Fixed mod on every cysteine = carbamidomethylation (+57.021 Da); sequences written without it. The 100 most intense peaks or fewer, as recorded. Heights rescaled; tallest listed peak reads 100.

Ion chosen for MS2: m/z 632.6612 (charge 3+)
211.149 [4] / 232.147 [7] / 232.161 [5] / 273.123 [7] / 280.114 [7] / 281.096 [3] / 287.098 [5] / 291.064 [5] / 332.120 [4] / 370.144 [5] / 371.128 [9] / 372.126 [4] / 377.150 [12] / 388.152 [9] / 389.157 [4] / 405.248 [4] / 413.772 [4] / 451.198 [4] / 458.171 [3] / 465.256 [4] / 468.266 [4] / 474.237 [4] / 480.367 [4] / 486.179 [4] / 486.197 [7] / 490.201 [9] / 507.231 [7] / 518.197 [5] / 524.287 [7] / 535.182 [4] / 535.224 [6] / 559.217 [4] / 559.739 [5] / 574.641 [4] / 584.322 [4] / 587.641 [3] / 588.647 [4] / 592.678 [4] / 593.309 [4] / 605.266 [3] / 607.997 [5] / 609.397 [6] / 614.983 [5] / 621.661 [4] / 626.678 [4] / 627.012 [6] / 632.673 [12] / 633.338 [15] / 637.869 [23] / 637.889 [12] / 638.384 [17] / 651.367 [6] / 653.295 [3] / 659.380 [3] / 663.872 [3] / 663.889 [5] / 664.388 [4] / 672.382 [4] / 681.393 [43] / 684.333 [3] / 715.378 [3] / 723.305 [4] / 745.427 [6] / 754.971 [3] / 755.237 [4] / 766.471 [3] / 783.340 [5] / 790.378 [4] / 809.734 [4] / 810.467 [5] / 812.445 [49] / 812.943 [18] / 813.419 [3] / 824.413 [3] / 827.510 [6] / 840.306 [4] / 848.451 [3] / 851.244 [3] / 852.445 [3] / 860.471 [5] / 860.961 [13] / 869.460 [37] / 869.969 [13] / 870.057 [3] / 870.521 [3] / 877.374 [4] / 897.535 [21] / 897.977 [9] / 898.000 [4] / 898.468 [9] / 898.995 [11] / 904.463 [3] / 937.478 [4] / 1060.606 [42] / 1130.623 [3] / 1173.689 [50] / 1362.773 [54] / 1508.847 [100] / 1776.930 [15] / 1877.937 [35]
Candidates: {"TGNDFSTLYAPLIRDGR": "99%"}
Calculated mass: 1894.9537 Da; Precursor error: +4.2 ppm; Bonds covered: 10 of 16; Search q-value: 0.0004
Annotated peaks: 211.15 = int. PL; 232.15 = y2; 273.12 = b3; 370.14 = b4-H2O; 371.13 = b4-NH3; 377.15 = int. NDF; 388.15 = b4; 389.16 = b4 M+1; 507.23 = a5; 518.20 = b5-NH3; 535.22 = b5; 637.87 = y11²⁺; 672.38 = y12-H2O²⁺; 681.39 = y12²⁺; 723.31 = b7; 812.45 = y14²⁺; 812.94 = y14²⁺ M+1; 824.41 = b15-NH3²⁺; 852.45 = b16-H2O²⁺; 869.46 = y15²⁺; 869.97 = y15²⁺ M+1; 897.54 = y8; 897.98 = y16²⁺; 1060.61 = y9; 1173.69 = y10; 1508.85 = y13; 1776.93 = y16-H2O

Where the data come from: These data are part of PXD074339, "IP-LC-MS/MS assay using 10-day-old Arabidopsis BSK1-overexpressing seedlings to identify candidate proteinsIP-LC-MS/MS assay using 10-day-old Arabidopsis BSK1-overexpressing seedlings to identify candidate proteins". The sample material stems from Arabidopsis thaliana. Seedling proteins extracted in sucrose/Tris buffer, anti-GFP magnetic bead immunoprecipitation, DTT reduction, iodoacetamide alkylation, trypsin digestion; Easy-nLC 1200 coupled to timsTOF Pro LC-MS/MS. The sample: material: seedlings; time: 10 days; extract: anti-GFP immunoprecipitation. Cleavage enzyme: trypsin. Instrument: timsTOF Pro, CID.